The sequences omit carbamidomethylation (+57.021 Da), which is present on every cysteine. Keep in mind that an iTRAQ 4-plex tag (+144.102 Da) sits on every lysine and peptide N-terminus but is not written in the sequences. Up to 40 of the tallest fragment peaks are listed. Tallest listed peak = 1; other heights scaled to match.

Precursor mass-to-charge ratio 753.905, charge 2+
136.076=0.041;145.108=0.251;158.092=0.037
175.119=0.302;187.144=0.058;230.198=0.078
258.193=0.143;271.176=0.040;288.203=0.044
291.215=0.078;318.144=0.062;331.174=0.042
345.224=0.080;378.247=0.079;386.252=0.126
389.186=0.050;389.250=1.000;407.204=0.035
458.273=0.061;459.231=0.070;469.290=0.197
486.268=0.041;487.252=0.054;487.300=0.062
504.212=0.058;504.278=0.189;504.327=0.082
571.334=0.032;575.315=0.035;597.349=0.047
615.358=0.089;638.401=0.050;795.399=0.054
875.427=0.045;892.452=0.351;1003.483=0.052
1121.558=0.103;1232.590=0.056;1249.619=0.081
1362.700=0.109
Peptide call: IQTQPGYAN[Deamidated]TLR - very high
Molecular formula: C63[13C]3H107N18[15N]O21 | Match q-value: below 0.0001 | Order not shown by the fragments: G6-Y7
Peak assignments: y3 389.250; y8 892.452; y1 175.119; cleaved tag 145.108; b3-H2O 469.290; y4 504.278; b1 258.193; b2 386.252; y10 1121.558; b4 615.358; y11 1249.619; a1 230.198; b3 487.300; int(PGY) 318.144; int(PGYAN[Deamidated]) 504.212; y11-NH3 1232.590; y4-NH3 487.252; y7 795.399; y9-NH3 1003.483; b4-H2O 597.349; y8-NH3 875.427; y2 288.203; y4-H2O 486.268; imm(Y) 136.076; y2-NH3 271.176; y1-NH3 158.092; y5 575.315

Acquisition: The sample analysed here came from Mus musculus. Sample conditions: material: sperm; itraq mix: Cmtm4 knockout and wild type. Digestion protease: trypsin. Data acquired on Q Exactive.